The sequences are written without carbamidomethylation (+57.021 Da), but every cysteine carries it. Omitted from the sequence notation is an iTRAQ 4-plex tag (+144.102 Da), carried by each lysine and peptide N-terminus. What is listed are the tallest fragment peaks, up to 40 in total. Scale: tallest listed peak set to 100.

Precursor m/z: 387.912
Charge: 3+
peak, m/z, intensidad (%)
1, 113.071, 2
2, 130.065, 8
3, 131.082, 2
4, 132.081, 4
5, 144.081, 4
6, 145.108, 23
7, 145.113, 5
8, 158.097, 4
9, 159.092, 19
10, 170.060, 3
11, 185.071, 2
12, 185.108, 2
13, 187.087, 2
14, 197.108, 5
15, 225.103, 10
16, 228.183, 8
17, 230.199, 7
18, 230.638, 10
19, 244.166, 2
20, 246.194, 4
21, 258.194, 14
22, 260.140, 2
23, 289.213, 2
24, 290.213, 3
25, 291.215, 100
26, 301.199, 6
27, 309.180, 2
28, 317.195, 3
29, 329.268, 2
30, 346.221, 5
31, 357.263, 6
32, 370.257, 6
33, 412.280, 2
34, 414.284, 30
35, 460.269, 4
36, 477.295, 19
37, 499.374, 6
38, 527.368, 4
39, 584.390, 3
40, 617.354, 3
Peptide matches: {"LVGLGTWK": "weak", "IVGLGTWK": "weak"}
Observed mass: 1160.714 Da
Fragment annotation for the leading candidate: whole tag at 145.108 | imm(W) at 159.092 | a1 at 230.199 | y2-17^2 at 230.638 | b1 at 258.194 | y1 at 291.215 | y4-18^2 at 309.180 | a2 at 329.268 | b2 at 357.263 | b3 at 414.284 | y2-17 at 460.269 | y2 at 477.295 | a4 at 499.374 | b4 at 527.368 | b5 at 584.390 | y4-18 at 617.354

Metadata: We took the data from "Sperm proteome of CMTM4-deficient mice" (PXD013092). Sample organism: Mus musculus. Conditions of this sample: material: sperm; itraq mix: Cmtm4 knockout and wild type. Enzymatic digestion was performed using trypsin. Run on Q Exactive.